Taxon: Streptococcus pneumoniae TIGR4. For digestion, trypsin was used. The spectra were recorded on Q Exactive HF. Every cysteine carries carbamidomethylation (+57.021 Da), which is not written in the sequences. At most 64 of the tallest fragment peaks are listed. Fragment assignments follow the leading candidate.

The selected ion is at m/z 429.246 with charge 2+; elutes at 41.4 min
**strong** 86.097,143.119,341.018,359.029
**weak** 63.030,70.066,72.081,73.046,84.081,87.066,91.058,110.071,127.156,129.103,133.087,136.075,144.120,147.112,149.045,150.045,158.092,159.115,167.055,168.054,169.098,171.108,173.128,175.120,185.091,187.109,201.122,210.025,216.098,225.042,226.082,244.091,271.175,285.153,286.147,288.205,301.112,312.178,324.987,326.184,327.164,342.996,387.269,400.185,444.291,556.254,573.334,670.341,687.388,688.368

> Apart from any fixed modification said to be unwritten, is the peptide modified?
No.

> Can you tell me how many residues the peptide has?
The peptide has 8 residues.

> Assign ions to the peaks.
175.120 y_1+; 288.205 y_2+; 387.269 y_3+; 444.291 y_4+; 573.334 y_5+; 687.388 y_6+; 285.153 b_3+; 158.092 y_1-NH3+; 271.175 y_2-NH3+; 670.341 y_6-NH3+; 143.119 a_2+; 301.112 NEG internal; 400.185 NEGV internal; 72.081 imm V; 86.097 imm L/I

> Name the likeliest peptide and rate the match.
#1 GLNEGVIR | confident

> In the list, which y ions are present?
y1, y2, y3, y4, y5 and y6.